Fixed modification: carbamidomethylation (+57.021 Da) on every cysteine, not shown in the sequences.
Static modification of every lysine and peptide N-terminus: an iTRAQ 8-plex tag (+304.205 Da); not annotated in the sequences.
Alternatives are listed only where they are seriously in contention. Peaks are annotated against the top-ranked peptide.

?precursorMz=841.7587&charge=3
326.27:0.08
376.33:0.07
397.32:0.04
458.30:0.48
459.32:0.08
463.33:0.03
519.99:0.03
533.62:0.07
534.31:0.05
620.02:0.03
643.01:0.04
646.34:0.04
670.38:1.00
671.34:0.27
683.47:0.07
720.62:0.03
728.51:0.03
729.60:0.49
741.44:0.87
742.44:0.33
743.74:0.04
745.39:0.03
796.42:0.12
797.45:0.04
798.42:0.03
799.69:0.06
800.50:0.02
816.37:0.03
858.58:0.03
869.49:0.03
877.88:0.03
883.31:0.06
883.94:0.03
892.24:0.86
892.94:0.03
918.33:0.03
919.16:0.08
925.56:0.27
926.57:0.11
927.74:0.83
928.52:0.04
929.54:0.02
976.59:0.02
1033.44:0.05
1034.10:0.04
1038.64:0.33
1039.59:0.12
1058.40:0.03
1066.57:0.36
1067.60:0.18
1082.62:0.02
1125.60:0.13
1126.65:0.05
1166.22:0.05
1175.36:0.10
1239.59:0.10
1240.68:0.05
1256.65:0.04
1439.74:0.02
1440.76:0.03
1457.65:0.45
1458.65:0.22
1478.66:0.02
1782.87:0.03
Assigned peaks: 458.30 (y4+) | 670.38 (y6+ +PD) | 741.44 (y7+ +A) | 1066.57 (y10+ +PEV) | 643.01 (y11++ +W(diox)) | 376.33 (b1+ +A) | 463.33 (b2+ +S) | 683.47 (b4+ +GY) | 796.42 (b5+ +L) | 925.56 (b6+ +E) | 1038.64 (b7+ +L) | 1239.59 (b9+ +SN) | 1457.65 (b10+ +W(diox)) | 729.60 (b10++) | 1782.87 (b13+ +PEV) | 892.24 (b13++) | 927.74 (b14++ +A) | 1033.44 (b16++ +PD) | 1175.36 (b19++ +PSV) | 1439.74 (b10-H2O+) | 1440.76 (b10-NH3+) | 1166.22 (b19-H2O++) | 1125.60 (b8+ or b18++) | 459.32 (y4+ isotope) | 671.34 (y6+ isotope) | 742.44 (y7+ isotope) | 797.45 (b5+ isotope) | 926.57 (b6+ isotope) | 1039.59 (b7+ isotope) | 1067.60 (y10+ isotope) | 1240.68 (b9+ isotope) | 1458.65 (b10+ isotope)
Call: ASGYLELSNW(diox)PEVAPDPSVR (probable, 90%)
Matched intensity: 87%; Protein: AP-3 complex subunit beta (Ap3b1, A0ABK0LIE5); Residues the ladder does not order: G3-Y4, S8-N9, P11-V13, P15-D16, P17-V19

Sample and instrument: The sample was taken from Rattus rattus. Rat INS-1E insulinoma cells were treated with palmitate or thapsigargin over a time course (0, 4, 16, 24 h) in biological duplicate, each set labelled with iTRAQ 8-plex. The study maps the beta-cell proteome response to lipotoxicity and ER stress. Sample details: material: INS-1E insulinoma cells; strain: INS-1E. For digestion, trypsin was used. Instrument: LTQ Orbitrap Velos (fragmentation by CID). Fragment tolerance: 0.5 m/z.